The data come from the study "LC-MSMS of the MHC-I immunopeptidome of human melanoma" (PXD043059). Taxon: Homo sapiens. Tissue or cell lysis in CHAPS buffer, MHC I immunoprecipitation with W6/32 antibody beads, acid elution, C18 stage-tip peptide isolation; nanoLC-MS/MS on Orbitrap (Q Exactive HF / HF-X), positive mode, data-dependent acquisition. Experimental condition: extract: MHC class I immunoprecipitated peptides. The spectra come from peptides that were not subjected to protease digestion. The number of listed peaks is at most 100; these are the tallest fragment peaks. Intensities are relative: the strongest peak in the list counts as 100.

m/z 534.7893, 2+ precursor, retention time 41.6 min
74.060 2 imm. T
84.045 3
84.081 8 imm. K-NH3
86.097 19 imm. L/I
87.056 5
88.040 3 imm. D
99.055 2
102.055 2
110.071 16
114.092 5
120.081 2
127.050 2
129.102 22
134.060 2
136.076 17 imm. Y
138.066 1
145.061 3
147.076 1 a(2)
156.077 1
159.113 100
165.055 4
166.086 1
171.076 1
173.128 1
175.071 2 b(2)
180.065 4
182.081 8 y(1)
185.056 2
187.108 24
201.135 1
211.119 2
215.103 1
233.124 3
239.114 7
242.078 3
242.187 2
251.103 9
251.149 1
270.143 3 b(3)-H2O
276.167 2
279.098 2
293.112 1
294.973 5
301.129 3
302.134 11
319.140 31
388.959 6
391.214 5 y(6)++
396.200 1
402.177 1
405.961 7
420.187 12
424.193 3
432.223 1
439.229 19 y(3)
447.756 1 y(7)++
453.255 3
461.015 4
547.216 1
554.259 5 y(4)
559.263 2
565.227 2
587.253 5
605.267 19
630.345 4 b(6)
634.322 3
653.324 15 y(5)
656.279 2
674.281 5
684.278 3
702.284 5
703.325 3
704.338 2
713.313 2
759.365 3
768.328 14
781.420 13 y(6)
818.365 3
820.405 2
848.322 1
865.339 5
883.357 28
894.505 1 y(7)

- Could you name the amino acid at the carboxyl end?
  Y = tyrosine.

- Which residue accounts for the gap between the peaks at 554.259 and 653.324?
  That is a gap of 99.065, so it matches valine (V) (residue mass 99.068).

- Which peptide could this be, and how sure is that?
  SSIKVDTRY
Probability: 99%
Competing matches: none
Looks chimeric with: SVDYGQTHY, 2+, precursor 535.23. Ions: b(2) 187.108, b(3) 302.134, y(2) 319.140, y(3) 420.187, y(5) 605.267, y(6) 768.328, y(7) 883.357